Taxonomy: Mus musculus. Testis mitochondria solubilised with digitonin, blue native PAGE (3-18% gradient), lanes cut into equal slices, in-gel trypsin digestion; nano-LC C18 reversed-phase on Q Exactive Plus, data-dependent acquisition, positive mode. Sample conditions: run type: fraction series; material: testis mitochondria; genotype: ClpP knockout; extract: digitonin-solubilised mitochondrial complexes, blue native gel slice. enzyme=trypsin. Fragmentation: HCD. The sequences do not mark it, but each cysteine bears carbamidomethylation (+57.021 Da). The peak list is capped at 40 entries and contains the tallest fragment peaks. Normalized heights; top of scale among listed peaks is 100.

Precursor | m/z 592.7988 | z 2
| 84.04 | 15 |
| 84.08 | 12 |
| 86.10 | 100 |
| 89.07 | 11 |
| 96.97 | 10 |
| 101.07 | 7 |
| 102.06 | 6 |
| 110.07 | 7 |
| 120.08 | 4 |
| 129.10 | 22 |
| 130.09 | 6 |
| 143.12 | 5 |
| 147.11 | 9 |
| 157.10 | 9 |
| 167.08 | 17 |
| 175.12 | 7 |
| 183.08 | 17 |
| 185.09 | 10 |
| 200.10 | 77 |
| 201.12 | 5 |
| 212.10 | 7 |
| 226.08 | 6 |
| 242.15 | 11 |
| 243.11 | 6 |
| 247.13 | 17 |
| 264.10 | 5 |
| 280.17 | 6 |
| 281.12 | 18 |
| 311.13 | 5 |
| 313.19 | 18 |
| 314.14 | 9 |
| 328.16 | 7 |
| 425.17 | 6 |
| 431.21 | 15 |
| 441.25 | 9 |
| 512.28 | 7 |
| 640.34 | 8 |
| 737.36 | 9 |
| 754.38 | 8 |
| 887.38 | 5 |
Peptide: AQIQAQNPSID (99%)
Mods: none
Theoretical neutral mass: 1183.5833 Da
Intensity explained: 72%
Bonds covered: 7 of 10
Protein: Sideroflexin-3 (Sfxn3, Q91V61)
Taxon: Mus musculus
Measured neutral mass: 1183.583 Da
Annotation: immonium Q-NH3 84.04 | immonium L/I 86.10 | immonium Q 101.07 | internal PS-CO 157.10 | internal PS-H2O 167.08 | b2-NH3 183.08 | internal PS 185.09 | b2 200.10 | internal SI 201.12 | internal NP 212.10 | internal QI 242.15 | internal QN 243.11 | y2 247.13 | b3 313.19 | internal AQN 314.14 | internal QAQ 328.16 | y4 431.21 | b4 441.25 | b5 512.28 | b6 640.34 | b7-NH3 737.36 | b7 754.38